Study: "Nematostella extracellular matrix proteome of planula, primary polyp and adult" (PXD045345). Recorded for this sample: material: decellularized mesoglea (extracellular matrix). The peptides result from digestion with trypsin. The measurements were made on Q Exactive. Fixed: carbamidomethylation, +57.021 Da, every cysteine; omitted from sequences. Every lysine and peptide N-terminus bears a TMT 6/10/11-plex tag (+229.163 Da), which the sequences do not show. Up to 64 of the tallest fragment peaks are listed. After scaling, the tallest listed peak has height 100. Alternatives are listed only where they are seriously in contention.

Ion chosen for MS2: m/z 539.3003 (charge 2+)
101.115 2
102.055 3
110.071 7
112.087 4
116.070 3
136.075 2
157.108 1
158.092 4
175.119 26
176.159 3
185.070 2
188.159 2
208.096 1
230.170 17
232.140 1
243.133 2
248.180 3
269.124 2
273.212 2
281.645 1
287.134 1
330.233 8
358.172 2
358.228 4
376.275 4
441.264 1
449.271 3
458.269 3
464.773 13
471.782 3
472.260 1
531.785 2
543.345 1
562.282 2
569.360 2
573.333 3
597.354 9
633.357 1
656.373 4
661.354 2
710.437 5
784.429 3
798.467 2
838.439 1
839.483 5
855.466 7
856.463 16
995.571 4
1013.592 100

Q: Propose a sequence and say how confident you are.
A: QM[+15.9949]GVLER 0.99

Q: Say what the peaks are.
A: y1 = 175.119, y5 = 573.333, b1 = 358.228, b3 = 562.282, b4 = 661.354, y1-18 = 157.108, y1-17 = 158.092, y2-17 = 287.134, y6-64 = 656.373, b2-64 = 441.264, b4-64 = 597.354, b5-64 = 710.437, b6-64 = 839.483, a1 = 330.233, a4 = 633.357, immonium E = 102.055, immonium R-17 = 112.087, whole tag = 230.170